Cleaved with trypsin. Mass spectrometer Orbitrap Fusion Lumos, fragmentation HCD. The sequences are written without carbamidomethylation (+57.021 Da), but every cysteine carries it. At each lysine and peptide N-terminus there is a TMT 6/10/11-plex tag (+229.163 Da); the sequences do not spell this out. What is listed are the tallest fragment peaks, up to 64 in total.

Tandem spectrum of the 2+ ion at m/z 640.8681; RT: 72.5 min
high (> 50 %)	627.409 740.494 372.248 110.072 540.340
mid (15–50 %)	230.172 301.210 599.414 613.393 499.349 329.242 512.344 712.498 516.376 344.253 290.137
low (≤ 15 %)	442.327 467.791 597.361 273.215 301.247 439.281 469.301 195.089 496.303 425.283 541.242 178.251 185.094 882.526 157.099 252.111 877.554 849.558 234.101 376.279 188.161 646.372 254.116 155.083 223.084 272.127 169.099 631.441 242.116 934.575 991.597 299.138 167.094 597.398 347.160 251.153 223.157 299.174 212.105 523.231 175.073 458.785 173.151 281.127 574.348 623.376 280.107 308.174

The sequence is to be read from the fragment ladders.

The 2+ precursor ion, m/z 640.8681, has neutral mass 1279.722 Da.

y series | from C-terminus | start H2O + H+ (19.018):
y? 290.137: +271.119 = a mass that would fit D + R
y? 347.160: +57.023 = G
y? 541.242: +194.082 = a mass that would fit G + H
Intact peptide (MH+) less the final y ion: 739.49 = an unresolved gap

b series, read from the N-terminus, beginning at a proton (1.007):
b1 329.242: +328.235 = V with the terminal +229.16
b2 442.327: +113.085 = L/I
b3 499.349: +57.022 = G
b4 627.409: +128.060 = Q
b5 740.494: +113.085 = L/I
b6 877.554: +137.060 = H
b7 934.575: +57.021 = G
b8 991.597: +57.022 = G
The gap from the last b ion to the whole peptide (MH+, less water) is 271.12, which corresponds to a mass that would fit D + R

That gives VLGQLHGG{271.119}; these steps do not settle the rest. Each L may be isoleucine.

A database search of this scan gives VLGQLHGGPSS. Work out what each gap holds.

The gap of 271.119 is PSS, calculated 271.117.
Total: 1279.709 Da calculated, 1279.722 Da from the precursor.

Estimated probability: 0.99
Interpreted peaks: b4 at 627.409, b5 at 740.494, imm H at 110.072, whole tag at 230.172, a4 at 599.414, b3 at 499.349, b1 at 329.242, a5 at 712.498, y3 at 290.137, b2 at 442.327, b7²⁺ at 467.791, a1 at 301.247, b6²⁺ at 439.281, int HG at 195.089, b8²⁺ at 496.303, y6 at 541.242, int PS at 185.094, int PS-CO at 157.099, int HGG at 252.111, b6 at 877.554, a6 at 849.558, int GP at 155.083, y3-H2O at 272.127, int GPS at 242.116, b7 at 934.575, b8 at 991.597, int GGPS at 299.138, int HG-CO at 167.094, y4 at 347.160, int LH at 251.153, int LH-CO at 223.157, int LGQ at 299.174, int GGP at 212.105, y6-H2O at 523.231, y2-H2O at 175.073, b7-H2O²⁺ at 458.785, int LHG at 308.174